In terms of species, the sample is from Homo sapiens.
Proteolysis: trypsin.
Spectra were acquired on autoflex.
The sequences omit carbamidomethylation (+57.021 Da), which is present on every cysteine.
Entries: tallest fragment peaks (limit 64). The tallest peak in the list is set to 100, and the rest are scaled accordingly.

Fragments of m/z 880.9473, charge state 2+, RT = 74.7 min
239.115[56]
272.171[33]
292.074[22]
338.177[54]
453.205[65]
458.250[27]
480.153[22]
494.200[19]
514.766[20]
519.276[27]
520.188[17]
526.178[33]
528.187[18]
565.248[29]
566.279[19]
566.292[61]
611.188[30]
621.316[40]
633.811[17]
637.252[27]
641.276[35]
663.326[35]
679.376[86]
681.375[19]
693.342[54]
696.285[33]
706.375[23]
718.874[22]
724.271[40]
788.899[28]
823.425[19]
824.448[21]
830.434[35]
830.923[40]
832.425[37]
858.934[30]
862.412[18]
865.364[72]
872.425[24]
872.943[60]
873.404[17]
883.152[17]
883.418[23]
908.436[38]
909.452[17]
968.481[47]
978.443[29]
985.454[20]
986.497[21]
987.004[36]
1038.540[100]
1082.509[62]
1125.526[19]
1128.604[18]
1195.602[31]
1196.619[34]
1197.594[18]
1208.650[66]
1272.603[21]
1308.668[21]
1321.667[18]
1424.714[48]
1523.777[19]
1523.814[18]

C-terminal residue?
The residue is lysine (K).

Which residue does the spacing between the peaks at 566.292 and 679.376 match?
Taking the difference yields 113.084, in agreement with leucine or isoleucine (L/I), residue mass 113.084.

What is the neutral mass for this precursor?
1759.880 Da, where the mass equals 2 times (m/z − 1.00728).

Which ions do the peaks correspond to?
706.375 (y6), 968.481 (y8), 1082.509 (y9), 1195.602 (y10), 1308.668 (y11), 830.434 (y14^2+), 239.115 (b2), 338.177 (b3), 453.205 (b4), 566.292 (b5), 679.376 (b6), 908.436 (b8), 872.425 (parent-NH3^2+)

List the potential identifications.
{"THVDILNDFTLDVMK": "firm"}
Likely co-fragmented peptide: MCDFGISGYLVDSVAK, charge 2, m/z 881.42; its peaks: 519.276 (y5), 611.188 (b5), 724.271 (b6), 1038.540 (y10), 1208.650 (y12)